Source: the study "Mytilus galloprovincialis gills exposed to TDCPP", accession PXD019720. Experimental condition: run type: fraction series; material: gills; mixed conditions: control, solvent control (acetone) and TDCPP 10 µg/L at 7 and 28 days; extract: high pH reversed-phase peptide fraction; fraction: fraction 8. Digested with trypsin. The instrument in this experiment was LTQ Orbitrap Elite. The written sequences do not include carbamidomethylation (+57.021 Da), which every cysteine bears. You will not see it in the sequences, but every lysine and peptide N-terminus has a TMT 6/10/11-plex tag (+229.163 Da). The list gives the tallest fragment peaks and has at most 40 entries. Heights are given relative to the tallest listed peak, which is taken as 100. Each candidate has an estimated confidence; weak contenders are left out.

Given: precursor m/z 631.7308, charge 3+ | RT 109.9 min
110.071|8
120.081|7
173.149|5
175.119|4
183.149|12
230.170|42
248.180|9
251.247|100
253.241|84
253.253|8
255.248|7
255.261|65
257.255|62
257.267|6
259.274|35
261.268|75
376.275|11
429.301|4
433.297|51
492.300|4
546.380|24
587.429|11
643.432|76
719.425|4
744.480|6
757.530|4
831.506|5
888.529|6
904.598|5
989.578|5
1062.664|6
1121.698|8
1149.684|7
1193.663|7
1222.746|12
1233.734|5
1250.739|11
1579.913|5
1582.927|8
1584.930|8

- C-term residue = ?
  K = lysine.

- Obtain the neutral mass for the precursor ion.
  Mass (neutral) 1892.171 Da, computed as (m/z − 1.00728) × 3.

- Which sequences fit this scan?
  1. KLGFTGSTPIGK | 0.99

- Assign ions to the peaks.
  120.081: F immonium
230.170: tag ion
376.275: y1
433.297: y2
546.380: y3
587.429: b1
643.432: y4
744.480: y5
757.530: b3
831.506: y6
888.529: y7
904.598: b4
989.578: y8
1062.664: b6
1121.698: a7
1149.684: b7
1193.663: y10
1222.746: a8
1233.734: b8-17
1250.739: b8

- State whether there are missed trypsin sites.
  The number of missed sites is 1: after K1.

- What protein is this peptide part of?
  Formyltetrahydrofolate dehydrogenase (MGAL_10B056809, A0A8B6EE15), residues 68 to 79.

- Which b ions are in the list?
  b1, b3, b4, b6, b7 and b8.